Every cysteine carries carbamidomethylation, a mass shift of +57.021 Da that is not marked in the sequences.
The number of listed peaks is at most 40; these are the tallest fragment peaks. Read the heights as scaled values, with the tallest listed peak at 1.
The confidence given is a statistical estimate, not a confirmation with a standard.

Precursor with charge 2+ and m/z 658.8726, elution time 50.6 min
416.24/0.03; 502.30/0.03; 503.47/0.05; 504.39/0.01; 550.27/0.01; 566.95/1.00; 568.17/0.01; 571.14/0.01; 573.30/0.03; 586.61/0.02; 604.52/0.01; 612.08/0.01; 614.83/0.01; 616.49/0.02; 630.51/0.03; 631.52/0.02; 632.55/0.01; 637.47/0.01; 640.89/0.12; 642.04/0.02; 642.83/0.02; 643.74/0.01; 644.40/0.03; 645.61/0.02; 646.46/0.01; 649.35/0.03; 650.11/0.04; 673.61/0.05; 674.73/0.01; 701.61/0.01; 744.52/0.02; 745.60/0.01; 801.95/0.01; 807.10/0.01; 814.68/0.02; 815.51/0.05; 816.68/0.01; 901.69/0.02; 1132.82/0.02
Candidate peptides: {"LAPGYAAGISGIAR": "99%"}
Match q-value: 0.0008
Fragment matches: 416.24 (y4); 503.47 (y5); 744.52 (y8); 815.51 (y9); 566.95 (y12++); 502.30 (b5); 573.30 (b6); 644.40 (b7); 814.68 (b9); 650.11 (prec-H2O++); 504.39 (y5 isotope); 745.60 (y8 isotope); 816.68 (y9 isotope)

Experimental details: For digestion, trypsin was used. Data acquired on LTQ Orbitrap Elite. Fragments were measured at unit resolution, so match them within 0.5 m/z.